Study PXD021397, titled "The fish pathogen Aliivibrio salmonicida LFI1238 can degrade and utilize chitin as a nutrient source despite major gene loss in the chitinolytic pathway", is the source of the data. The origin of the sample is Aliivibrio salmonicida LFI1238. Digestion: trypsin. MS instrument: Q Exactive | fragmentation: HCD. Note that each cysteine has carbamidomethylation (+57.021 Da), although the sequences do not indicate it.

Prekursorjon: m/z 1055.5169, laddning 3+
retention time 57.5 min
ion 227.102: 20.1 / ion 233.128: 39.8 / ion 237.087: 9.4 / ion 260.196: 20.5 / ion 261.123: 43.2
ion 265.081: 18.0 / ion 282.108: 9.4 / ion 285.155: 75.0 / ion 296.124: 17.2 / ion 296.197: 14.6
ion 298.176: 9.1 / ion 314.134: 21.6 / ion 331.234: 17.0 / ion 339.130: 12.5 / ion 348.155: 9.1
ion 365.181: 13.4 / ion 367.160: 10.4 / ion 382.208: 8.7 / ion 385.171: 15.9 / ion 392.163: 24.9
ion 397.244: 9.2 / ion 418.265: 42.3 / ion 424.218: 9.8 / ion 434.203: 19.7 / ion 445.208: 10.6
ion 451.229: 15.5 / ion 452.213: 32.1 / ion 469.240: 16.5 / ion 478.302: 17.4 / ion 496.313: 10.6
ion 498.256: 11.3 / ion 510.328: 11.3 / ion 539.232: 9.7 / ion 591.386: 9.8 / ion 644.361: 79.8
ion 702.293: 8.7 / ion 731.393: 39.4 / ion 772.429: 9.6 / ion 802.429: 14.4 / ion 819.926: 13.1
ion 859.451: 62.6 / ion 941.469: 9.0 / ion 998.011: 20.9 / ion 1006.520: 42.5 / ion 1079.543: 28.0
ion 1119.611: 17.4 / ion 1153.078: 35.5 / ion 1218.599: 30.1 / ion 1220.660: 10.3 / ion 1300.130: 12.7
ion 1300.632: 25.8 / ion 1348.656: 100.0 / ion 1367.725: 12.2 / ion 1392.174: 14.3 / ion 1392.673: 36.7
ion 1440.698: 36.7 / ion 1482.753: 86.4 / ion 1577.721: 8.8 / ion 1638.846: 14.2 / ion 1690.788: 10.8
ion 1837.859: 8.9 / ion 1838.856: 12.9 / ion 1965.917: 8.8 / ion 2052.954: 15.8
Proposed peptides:
  IGNPSPYMFYLQDRDFTLFGASPESALK, 0.99
Mods: none; Theoretical neutral mass: 3163.5325 Da; Mass error: -1.1 ppm; Cleavages seen: 22 of 27; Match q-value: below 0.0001; Source protein: Anthranilate synthase component 1 (trpE, B6EJA7); Species: Aliivibrio salmonicida
Assigned peaks:
  227.102 int. PE
  233.128 int. PY-CO
  260.196 y2
  261.123 int. PY
  285.155 b3
  296.124 int. SPE-H2O
  314.134 int. SPE
  331.234 y3
  348.155 int. SPY
  365.181 b4-NH3
  382.208 b4
  385.171 int. ASPE
  392.163 int. PYM
  418.265 y4
  445.208 int. PSPY
  451.229 b5-H2O
  452.213 b5-NH3
  469.240 b5
  498.256 int. PESAL
  539.232 int. PYMF
  644.361 y6
  702.293 int. PYMFY
  731.393 y7
  802.429 y8
  819.926 y15^2
  859.451 y9
  941.469 y17^2
  998.011 y18^2
  1006.520 y10
  1079.543 y19^2
  1119.611 y11
  1153.078 y20^2
  1218.599 y21^2
  1220.660 y12
  1300.130 y22^2
  1300.632 y22^2 isotope
  1348.656 y23^2
  1367.725 y13
  1392.174 y24^2
  1392.673 y24^2 isotope
  1440.698 y25^2
  1482.753 y14
  1638.846 y15